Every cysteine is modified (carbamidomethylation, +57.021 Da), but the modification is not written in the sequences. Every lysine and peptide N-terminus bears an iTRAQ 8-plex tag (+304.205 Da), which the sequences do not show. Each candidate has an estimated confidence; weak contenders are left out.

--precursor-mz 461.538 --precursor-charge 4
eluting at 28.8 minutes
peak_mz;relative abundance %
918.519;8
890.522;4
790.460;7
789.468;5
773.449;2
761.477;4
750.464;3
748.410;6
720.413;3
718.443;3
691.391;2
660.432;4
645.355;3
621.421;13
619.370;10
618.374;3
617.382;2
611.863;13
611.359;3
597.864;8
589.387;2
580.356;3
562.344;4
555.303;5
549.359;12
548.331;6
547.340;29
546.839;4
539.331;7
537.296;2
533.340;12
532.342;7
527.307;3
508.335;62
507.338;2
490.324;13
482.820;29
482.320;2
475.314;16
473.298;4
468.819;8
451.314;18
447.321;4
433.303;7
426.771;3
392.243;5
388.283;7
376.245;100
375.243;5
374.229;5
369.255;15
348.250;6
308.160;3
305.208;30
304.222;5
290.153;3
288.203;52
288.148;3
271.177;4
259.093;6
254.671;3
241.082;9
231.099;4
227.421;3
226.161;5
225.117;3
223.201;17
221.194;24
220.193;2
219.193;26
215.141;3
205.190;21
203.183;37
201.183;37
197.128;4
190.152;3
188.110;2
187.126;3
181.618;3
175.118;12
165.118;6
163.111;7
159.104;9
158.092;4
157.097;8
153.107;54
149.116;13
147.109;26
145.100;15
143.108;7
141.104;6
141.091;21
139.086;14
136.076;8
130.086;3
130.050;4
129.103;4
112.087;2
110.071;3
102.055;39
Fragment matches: y(1) 451.314; y(1)(2+) 226.161; y(2) 508.335; y(2)(2+) 254.671; y(3) 621.421; y(4) 750.464; b(1) 376.245; b(2) 475.314; b(3) 532.342; b(4)(2+) 482.820; b(5)(2+) 547.340; b(6)(2+) 611.863; y(1)-H2O 433.303; y(2)-H2O 490.324; a(1) 348.250; a(2) 447.321; int GKE 619.370; int KEE 691.391; int GKEE 748.410; Imm-E 102.055; intact tag 305.208
Sequence: AVGKEELGK
Estimated probability: 99%
Elemental formula: C61[13C]21H143N20[15N]3O23
Theoretical neutral mass: 1842.1343 Da
Explained intensity: 38%
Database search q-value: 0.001
Observed mass: 1842.123 Da

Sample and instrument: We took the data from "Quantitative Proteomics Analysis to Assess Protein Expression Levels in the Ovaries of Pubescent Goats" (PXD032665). Biological source: Capra hircus. Sample details: strain: Anhui white goat; material: ovary; itraq mix: prepubertal and pubertal ovaries. For digestion, trypsin was used. For these measurements the instrument was Q Exactive HF.